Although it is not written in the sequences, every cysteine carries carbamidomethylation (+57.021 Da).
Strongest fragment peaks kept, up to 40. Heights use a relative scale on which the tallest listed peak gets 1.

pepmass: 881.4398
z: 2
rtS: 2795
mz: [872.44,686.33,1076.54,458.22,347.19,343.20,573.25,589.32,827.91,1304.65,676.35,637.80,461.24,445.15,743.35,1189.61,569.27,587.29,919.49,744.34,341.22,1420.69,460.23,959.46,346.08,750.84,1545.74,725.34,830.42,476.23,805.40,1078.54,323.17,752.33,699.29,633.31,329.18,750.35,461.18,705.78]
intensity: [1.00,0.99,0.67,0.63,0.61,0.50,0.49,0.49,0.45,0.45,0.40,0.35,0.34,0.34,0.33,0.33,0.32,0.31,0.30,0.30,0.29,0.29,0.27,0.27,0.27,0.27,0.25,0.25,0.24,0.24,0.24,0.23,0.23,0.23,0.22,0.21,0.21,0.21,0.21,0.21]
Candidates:
1. KVDDDLGTIESLEEAK [99%]
Modified residues: none; Matched intensity: 56%; Cleavages seen: 9 of 15; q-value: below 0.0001; Species: Homo sapiens; Order not shown by the fragments: K1-D3, T8-I9, E13-K16
Matched peaks: [(329.18, "y3-H2O"), (343.20, "b3"), (346.08, "internal DDD"), (445.15, "internal VDDD"), (458.22, "b4"), (476.23, "y4"), (573.25, "b5"), (587.29, "b11 2+"), (589.32, "y5"), (676.35, "y6"), (686.33, "b6"), (725.34, "b7-H2O"), (743.35, "b7"), (805.40, "y7"), (872.44, "precursor-H2O 2+"), (1076.54, "y10"), (1189.61, "y11"), (1304.65, "y12")]

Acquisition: The sample was taken from Homo sapiens. The sample: strain: FreeStyle 293-F; material: cells; treatment: vehicle (DMSO); time: 10 min. Protease used: trypsin.